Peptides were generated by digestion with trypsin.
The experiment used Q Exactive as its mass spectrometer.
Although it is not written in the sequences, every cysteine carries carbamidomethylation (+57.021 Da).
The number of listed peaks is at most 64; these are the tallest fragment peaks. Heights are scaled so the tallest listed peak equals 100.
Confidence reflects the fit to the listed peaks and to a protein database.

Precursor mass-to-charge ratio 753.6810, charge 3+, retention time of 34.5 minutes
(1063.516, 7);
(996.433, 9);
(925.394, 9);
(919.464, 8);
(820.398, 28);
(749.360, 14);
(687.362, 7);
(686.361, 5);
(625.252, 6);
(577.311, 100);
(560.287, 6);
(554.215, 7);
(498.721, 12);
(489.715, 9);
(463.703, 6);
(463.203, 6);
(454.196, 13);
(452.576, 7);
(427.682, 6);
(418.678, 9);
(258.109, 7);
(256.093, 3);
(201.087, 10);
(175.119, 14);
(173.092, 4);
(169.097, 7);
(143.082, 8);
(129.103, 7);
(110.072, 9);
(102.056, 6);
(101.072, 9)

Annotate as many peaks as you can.
y1 (175.119), y5 (577.311), y7 (749.360), y8 (820.398), y9 (919.464), y11 (1063.516), b4 (554.215), b5 (625.252), b7^2 (427.682), b8 (925.394), b8^2 (463.203), b9 (996.433), b9^2 (498.721), y5-NH3 (560.287), b7-H2O^2 (418.678), b8-H2O^2 (454.196), b9-H2O^2 (489.715), int AA (143.082), int PA (169.097), int TA (173.092), int AE (201.087), int AEG (258.109), imm. Q (101.072), imm. E (102.056), imm. H (110.072), b8^2 isotope (463.703)

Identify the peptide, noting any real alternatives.
CQHQAQTAAAEGSVAGDPAFSR [99%]

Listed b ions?
b4, b5, b7, b8 and b9.

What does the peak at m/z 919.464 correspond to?
What appears at m/z 919.464 is y9, namely the last 9 residues (VAGDPAFSR), charge 1+.

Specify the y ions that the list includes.
y1, y5, y7, y8, y9 and y11.